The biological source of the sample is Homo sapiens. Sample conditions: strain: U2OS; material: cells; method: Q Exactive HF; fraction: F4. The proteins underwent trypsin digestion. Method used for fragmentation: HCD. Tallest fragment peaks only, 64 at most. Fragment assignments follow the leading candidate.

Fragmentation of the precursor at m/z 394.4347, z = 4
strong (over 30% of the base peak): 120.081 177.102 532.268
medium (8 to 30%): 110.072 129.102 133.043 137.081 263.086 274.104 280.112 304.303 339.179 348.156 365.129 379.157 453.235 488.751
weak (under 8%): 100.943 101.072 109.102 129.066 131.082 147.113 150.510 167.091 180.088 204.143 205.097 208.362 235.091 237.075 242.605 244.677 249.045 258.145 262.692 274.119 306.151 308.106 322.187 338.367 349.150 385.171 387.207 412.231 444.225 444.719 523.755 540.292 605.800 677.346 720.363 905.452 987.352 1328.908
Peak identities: Imm-Q at 101.072; Imm-H at 110.072; Imm-F at 120.081; y(1)-H2O+ at 129.102; Imm-C(cam) at 133.043; y(1)+ at 147.113; a(2)+ at 177.102; b(2)+ at 205.097; y(2)-NH3+ at 258.145; SAD internal at 274.104; FC[+57.0215]-CO internal at 280.112; FC[+57.0215] internal at 308.106; y(5)++ at 339.179; b(3)+ at 365.129; y(6)-NH3++ at 387.207; y(3)+ at 412.231; y(7)-H2O++ at 444.225; y(7)-NH3++ at 444.719; y(7)++ at 453.235; y(8)++ at 488.751; y(9)-NH3++ at 523.755; y(9)++ at 532.268; y(4)+ at 540.292; y(10)++ at 605.800; y(5)+ at 677.346; y(7)+ at 905.452
Candidates, best first:
- GFC[+57.0215]FSADLHQHQK (confident, 99%)
PTMs: carbamidomethylation on C3
Calculated monoisotopic mass: 1573.7096 Da
Error: +0.1 ppm
From protein: Zinc finger protein 551 (ZNF551, Q7Z340)
Residues: 140-152
Observed mass: 1573.710 Da
Order not shown by the fragments: G1-F2, D7-L8, H11-Q12